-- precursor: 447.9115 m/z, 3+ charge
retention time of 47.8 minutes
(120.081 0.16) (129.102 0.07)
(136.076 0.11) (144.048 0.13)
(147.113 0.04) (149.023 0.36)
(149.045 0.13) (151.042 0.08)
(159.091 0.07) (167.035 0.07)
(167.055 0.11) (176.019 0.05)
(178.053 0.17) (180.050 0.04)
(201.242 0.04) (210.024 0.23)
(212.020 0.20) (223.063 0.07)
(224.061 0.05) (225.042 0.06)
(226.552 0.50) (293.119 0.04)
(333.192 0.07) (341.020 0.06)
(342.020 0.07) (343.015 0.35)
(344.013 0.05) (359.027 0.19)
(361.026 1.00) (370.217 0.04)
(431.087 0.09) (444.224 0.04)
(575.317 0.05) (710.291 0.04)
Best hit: KKYAEFLEWK, probability 90%
Formula: C66H96N14O16; Calculated mass: 1340.7129 Da; Bonds covered: 4 of 9; Order taken from the database: Y3-F6, L7-E8
Matched peaks: 120.081 Imm-F, 129.102 b2^2+, 136.076 Imm-Y, 147.113 y1, 159.091 Imm-W, 333.192 y2, 444.224 y3-H2O, 575.317 y4

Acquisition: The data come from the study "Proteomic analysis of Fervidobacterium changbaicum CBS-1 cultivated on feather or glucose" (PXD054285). Taxonomy: Fervidobacterium changbaicum. Sample details: strain: CBS-1; genome: CP026721. Protease for the digest: trypsin. MS used: Orbitrap Exploris 480.